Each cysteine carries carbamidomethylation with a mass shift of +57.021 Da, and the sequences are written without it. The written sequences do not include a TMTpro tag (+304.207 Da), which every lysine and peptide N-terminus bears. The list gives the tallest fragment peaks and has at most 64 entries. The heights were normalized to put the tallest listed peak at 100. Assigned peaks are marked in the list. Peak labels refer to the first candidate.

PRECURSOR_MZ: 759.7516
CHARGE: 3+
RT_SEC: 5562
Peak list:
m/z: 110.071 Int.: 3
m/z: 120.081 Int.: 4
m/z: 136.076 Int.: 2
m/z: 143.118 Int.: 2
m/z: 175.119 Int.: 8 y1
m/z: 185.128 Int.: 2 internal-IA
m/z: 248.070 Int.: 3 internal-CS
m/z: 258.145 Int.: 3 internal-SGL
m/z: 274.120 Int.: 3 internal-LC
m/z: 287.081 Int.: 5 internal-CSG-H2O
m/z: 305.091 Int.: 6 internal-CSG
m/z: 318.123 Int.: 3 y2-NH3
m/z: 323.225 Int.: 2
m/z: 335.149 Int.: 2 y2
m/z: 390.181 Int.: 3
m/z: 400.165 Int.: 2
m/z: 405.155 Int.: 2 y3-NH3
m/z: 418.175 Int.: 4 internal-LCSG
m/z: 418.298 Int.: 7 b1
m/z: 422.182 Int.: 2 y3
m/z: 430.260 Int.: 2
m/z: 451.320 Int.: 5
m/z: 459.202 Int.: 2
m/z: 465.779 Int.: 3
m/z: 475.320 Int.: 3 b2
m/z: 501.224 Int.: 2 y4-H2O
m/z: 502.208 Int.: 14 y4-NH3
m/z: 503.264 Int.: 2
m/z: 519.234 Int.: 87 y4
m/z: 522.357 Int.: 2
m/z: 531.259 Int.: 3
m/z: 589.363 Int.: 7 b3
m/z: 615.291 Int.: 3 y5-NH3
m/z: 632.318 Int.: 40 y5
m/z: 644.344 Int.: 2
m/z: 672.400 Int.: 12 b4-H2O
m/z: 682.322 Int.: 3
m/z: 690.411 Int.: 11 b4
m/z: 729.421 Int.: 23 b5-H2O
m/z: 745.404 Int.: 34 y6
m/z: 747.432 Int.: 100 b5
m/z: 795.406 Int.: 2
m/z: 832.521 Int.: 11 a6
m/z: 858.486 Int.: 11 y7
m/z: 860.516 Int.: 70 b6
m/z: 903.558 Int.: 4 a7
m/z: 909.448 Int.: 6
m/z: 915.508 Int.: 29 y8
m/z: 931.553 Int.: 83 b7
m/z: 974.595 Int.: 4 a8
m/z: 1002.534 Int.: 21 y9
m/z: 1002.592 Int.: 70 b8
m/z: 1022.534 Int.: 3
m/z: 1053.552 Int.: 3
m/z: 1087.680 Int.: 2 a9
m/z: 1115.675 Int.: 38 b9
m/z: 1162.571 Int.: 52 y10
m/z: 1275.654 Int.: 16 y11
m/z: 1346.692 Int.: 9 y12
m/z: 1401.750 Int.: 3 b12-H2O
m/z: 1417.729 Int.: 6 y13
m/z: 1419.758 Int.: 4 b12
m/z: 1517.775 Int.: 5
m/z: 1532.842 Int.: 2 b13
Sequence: LGNTGIAALCSGLLLPSCR
Confidence: confident, 99%
Could also be: none found
Modifications: only the fixed ones; Chemical formula: C91[13C]7H170N26[15N]2O29S2; Theoretical neutral mass: 2276.2305 Da; Explained intensity: 93%; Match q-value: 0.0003; Protein: Ribonuclease inhibitor (Rnh1, P29315); Species: Rattus norvegicus; Observed mass: 2276.233 Da; Order taken from the database: none

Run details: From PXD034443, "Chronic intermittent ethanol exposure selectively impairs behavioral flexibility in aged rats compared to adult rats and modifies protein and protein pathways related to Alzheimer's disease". Biological source: Rattus norvegicus. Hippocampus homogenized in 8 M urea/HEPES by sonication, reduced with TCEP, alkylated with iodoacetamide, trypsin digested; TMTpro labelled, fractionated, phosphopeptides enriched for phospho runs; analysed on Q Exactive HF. Experimental condition: material: hippocampus; time: young adult (8 weeks old at start); tmt mix: ethanol gavage and water gavage rats; fraction: 20. The peptides come from proteins digested with trypsin. The mass spectrometer was Q Exactive HF.